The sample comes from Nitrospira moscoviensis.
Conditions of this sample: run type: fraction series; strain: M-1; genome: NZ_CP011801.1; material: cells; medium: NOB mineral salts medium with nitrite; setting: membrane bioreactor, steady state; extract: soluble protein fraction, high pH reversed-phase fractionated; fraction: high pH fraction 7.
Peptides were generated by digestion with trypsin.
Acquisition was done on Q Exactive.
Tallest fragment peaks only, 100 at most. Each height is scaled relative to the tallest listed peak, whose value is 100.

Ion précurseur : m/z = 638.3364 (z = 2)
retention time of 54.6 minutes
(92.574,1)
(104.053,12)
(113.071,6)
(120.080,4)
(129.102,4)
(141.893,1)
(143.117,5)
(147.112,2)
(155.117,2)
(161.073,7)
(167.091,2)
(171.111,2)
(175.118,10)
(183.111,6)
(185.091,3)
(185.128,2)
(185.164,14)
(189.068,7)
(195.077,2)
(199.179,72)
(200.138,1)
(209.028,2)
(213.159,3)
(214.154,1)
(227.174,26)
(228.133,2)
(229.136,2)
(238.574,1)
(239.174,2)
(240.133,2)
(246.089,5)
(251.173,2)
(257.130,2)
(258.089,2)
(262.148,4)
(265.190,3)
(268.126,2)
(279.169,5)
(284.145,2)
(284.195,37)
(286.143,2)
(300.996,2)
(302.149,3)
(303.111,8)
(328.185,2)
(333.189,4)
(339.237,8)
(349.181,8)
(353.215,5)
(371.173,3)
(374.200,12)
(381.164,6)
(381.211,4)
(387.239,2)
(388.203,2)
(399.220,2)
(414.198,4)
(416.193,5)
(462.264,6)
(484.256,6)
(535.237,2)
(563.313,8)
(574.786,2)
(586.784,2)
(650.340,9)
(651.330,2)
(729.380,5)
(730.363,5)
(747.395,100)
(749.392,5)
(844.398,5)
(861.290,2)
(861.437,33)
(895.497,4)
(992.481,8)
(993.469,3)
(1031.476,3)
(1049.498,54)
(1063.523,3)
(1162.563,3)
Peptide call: LLGMNPSTLSSR
Estimated probability: 0.99
Mods: none
Monoisotopic mass: 1274.6653 Da
Matched intensity: 74%
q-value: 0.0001
Protein's organism: Nitrospira moscoviensis
Order not shown by the fragments: none
Fragment ions:
175.118,y1
262.148,y2
349.181,y3
462.264,y4
563.313,y5
650.340,y6
747.395,y7
374.200,y7++
861.437,y8
992.481,y9
1049.498,y10
227.174,b2
284.195,b3
729.380,y7-H2O
730.363,y7-NH3
199.179,a2
143.117,internal-LG-CO
161.073,internal-GM-CO
171.111,internal-LG
185.091,internal-PS
189.068,internal-GM
246.089,internal-MN
302.149,internal-LGM
303.111,internal-GMN
399.220,internal-PSTL
416.193,internal-LGMN
104.053,imm. M